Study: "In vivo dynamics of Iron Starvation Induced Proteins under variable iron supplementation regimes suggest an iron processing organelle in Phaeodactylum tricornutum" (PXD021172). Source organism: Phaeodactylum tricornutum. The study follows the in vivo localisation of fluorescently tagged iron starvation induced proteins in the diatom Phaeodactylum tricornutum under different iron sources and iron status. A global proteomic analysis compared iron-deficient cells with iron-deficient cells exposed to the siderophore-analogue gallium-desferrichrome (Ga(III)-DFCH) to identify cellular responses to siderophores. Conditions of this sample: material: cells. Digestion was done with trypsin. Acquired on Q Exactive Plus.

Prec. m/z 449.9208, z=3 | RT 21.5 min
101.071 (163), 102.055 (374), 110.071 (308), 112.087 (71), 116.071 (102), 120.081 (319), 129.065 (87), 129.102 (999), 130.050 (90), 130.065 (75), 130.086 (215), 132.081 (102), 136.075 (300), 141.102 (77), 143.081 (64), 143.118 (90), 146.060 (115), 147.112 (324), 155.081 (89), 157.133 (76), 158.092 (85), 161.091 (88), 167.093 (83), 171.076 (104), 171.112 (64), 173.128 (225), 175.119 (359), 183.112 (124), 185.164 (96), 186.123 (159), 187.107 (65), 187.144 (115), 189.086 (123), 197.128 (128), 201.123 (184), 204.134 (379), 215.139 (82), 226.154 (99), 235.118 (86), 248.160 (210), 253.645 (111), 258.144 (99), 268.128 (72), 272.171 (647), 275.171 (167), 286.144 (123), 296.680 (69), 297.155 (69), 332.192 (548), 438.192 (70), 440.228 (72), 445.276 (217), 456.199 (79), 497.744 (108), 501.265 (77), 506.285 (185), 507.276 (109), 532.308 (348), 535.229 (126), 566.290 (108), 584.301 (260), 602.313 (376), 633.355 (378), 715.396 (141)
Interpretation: KPSTSTLTSLGAGK
Chance of being right: 99%
Modifications: none; Precursor mass error: +0.0 ppm; Matched intensity: 42%; From protein: Uncharacterized protein (PHATR_46709, B5Y3J3); Location: 484-497; Species: Phaeodactylum tricornutum; Measured neutral mass: 1346.741 Da; Residues the ladder does not order: K1-P2, S3-S5
Annotated peaks:
- y1-H2O, 129.102
- y4, 332.192
- y2, 204.134
- y7, 633.355
- b6, 602.313
- y6, 532.308
- y1, 147.112
- b6-H2O, 584.301
- y5, 445.276
- y1-NH3, 130.086
- y3, 275.171
- y2-H2O, 186.123
- b7, 715.396
- b2, 226.154
- y3-NH3, 258.144
- b5, 501.265
- y2-NH3, 187.107